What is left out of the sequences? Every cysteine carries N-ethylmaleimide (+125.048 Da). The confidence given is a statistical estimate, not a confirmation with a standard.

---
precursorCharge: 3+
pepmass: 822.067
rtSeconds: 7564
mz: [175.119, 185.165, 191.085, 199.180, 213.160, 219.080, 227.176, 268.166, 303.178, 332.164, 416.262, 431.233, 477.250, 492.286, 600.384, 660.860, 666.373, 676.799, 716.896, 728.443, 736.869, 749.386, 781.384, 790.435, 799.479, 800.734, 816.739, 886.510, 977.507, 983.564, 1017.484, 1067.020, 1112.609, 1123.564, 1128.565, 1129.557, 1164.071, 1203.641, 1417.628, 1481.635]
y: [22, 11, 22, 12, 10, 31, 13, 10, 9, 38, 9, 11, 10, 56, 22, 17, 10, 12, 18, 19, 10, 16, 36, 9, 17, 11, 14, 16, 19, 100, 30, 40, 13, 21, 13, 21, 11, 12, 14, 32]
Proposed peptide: M[Oxidation]ALVNSRDYGNDEPSAQALLQR, very strong
Modifications: oxidation on M1; Formula: C102H166N32O37S; Calculated monoisotopic mass: 2463.1812 Da; Share of listed intensity explained: 78%; Bond coverage: 13 of 21; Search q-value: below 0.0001; Source protein: BetaH spectrin (kst, Q99140); Position in protein: 744-765; Neutral mass: 2463.179 Da
What each peak is:
- y9, 983.564
- y9²⁺, 492.286
- y19²⁺, 1067.020
- b3, 332.164
- y14²⁺, 781.384
- b13, 1481.635
- b2, 219.080
- y18²⁺, 1017.484
- a2, 191.085
- y5, 600.384
- y1, 175.119
- y20²⁺, 1123.564
- y6, 728.443
- y7, 799.479
- y8, 886.510
- b13-CH4SO, 1417.628
- y10, 1112.609
- internal-LL, 227.176
- b12²⁺, 676.799
- internal-LL-CO, 199.180
- b4, 431.233
- internal-LV-CO, 185.165
- precursor-CH4SO³⁺, 800.734
- internal-LV, 213.160
- b3-CH4SO, 268.166
- y3, 416.262
- y2, 303.178

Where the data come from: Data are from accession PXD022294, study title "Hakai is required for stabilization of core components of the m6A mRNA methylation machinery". Origin (species): Drosophila melanogaster. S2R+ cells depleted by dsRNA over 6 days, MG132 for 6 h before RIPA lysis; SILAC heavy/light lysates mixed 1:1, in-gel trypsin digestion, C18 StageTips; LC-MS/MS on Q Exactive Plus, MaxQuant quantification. Proteolysis: trypsin. Run on Q Exactive Plus, fragmented with HCD.